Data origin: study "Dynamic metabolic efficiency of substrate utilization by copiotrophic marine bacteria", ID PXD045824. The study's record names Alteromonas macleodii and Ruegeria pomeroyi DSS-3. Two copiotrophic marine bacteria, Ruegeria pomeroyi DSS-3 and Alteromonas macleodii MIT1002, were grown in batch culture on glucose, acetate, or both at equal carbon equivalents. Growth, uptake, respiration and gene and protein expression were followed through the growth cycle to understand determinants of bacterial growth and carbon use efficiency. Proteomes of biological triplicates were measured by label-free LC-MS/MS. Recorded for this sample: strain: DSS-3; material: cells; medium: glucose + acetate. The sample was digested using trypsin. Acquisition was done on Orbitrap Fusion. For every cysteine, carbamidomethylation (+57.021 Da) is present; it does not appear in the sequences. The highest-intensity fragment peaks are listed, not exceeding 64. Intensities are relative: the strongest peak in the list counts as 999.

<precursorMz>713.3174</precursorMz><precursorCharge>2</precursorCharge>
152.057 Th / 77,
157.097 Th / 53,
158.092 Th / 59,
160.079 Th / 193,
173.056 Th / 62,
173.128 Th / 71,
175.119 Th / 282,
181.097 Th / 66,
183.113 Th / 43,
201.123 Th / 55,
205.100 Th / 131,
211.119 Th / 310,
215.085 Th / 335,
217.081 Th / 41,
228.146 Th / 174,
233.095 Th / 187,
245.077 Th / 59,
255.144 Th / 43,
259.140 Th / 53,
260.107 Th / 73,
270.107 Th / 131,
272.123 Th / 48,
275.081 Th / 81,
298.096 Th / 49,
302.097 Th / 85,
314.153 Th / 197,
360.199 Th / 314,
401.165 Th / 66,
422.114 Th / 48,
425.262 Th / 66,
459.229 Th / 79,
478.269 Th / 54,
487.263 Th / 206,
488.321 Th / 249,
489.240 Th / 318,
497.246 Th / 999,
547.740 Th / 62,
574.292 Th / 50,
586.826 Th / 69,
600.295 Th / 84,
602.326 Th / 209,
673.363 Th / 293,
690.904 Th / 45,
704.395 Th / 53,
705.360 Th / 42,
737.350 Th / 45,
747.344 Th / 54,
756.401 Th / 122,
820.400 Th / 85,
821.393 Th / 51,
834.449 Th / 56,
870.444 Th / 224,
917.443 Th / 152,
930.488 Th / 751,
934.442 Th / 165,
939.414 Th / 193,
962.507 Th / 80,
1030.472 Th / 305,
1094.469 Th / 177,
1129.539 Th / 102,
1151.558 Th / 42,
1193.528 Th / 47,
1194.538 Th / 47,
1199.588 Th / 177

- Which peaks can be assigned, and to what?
  175.119 y1+ +R
360.199 y4+ +GGA
489.240 y5+ +E
602.326 y6+ +I
673.363 y7+ +A
820.400 y8+ +M(+15.99)
934.442 y9+ +N
1094.469 y10+ +C
547.740 y10++
233.095 b2+ +MT
158.092 y1-NH3+
756.401 y8-CH4SO+
870.444 y9-CH4SO+
1030.472 y10-CH4SO+
1129.539 y11-CH4SO+
215.085 b2-H2O+
314.153 b3-H2O+
205.100 a2+
422.114 internal CNM(+15.99)

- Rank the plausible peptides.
  MTVCNM(+15.99)AIEGGAR (prob. 99%)
Looks chimeric with: ARPGDPETDVLTR, 2+, precursor 713.87. Ions: b2+ 228.146, y4+ 488.321, b5+ 497.246, y6+ 704.395, y8+ 930.488, b9+ 939.414, y11+ 1199.588